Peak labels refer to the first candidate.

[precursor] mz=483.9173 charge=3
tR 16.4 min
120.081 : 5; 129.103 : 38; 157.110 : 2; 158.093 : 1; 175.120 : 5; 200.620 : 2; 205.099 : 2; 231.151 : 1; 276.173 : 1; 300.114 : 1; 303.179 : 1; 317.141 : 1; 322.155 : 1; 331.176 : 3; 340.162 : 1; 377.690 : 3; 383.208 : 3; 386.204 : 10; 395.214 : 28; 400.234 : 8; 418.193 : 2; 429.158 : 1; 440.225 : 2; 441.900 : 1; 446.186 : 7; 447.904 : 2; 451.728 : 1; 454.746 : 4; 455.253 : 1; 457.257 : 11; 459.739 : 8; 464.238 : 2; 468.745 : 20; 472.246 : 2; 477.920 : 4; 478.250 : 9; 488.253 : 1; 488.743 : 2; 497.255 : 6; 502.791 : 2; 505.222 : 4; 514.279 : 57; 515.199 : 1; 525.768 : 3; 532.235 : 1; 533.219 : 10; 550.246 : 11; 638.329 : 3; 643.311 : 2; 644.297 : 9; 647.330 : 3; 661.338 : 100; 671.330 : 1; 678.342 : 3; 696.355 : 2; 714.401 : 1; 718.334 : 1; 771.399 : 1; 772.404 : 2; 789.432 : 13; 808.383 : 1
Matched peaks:
| m/z | ion |
|---|---|
| 175.120 | y1 +R |
| 303.179 | y3 +GA |
| 400.234 | y4 +P |
| 200.620 | y4++ |
| 457.257 | y5 +G |
| 514.279 | y6 +G |
| 661.338 | y7 +F |
| 331.176 | y7++ |
| 789.432 | y8 +K |
| 502.791 | y10++ +SK |
| 647.330 | y12++ +C[+57.0215]E |
| 317.141 | b2 +RC[+57.0215] |
| 446.186 | b3 +E |
| 533.219 | b4 +S |
| 395.214 | b6++ +KK |
| 468.745 | b7++ +F |
| 497.255 | b8++ +G |
| 525.768 | b9++ +G |
| 638.329 | b12++ +PGA |
| 157.110 | y1-H2O |
| 158.093 | y1-NH3 |
| 383.208 | y4-NH3 |
| 440.225 | y5-NH3 |
| 772.404 | y8-NH3 |
| 300.114 | b2-NH3 |
| 429.158 | b3-NH3 |
| 515.199 | b4-H2O |
| 643.311 | b5-H2O |
| 644.297 | b5-NH3 |
| 322.155 | b5-H2O++ |
| 771.399 | b6-H2O |
| 386.204 | b6-H2O++ |
| 459.739 | b7-H2O++ |
| 488.253 | b8-H2O++ |
| 488.743 | b8-NH3++ |
| 418.193 | a3 |
| 505.222 | a4 |
| 477.920 | precursor-H2O+++ |
| 478.250 | precursor-NH3+++ |
| 205.099 | internal-FG |
| 276.173 | internal-KF |
| 120.081 | F immonium |
Shortlist:
#1 RC[+57.0215]ESKKFGGPGAR	99%
Error: -0.4 ppm
Share of listed intensity explained: 82%
Cleavages seen: 11 of 12
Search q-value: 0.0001
Source protein: Small ribosomal subunit protein uS9 (RPS16, P62249)
Order taken from the database: G11-A12

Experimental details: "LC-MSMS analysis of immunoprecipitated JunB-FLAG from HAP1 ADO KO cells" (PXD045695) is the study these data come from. Taxon: Homo sapiens. Sample conditions: strain: HAP1; material: cells; genotype: ADO knockout, transfected with JUNB-FLAG plasmid; health: chronic myelogenous leukemia derived cell line; treatment: non-targeting control siRNA; dose: 25 nM siRNA; medium: IMDM; extract: JUNB-FLAG immunoprecipitation (Flag-Trap), Arg-C digest. MS instrument: Orbitrap Eclipse | fragmentation: HCD.